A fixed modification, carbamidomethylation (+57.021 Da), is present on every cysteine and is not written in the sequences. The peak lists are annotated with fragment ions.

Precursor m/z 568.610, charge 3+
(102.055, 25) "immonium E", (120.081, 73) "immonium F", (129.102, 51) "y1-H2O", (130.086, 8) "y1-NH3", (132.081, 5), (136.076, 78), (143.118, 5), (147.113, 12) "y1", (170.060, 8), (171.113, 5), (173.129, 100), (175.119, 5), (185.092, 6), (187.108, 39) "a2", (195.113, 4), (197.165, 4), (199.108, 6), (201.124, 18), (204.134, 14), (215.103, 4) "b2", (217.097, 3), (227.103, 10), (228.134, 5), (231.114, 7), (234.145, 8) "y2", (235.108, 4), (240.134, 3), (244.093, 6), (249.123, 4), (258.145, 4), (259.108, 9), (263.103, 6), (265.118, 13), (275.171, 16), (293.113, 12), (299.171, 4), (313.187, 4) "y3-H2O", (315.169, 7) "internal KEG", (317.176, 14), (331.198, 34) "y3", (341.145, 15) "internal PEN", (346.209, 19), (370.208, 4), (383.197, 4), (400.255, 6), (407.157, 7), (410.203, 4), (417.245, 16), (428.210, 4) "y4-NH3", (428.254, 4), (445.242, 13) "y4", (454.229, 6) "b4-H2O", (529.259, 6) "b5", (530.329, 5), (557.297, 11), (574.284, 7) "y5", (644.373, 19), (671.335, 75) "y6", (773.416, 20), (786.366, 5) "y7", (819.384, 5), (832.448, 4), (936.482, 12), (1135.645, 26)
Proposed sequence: DVKEGIEFDPENPSK (99%)
Modified residues: none; Chemical formula: C74H114N18O28; Calculated mass: 1702.8050 Da; Explained intensity: 42%; Neutral mass: 1702.808 Da; Residues the ladder does not order: D1-V2, K3-G5, I6-F8
Apparently also in the isolation window: SLYENLAAAGK, charge 2, m/z 568.80; its peaks: b2 201.124, y2 204.134, y3 275.171, y4 346.209, y5 417.245, y6 530.329, y7 644.373, y8 773.416, y9 936.482

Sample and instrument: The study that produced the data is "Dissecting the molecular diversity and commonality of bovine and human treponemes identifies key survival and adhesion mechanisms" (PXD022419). Conditions of this sample: material: cell pellet. The proteins had been digested by trypsin. The measurements were made on Q Exactive.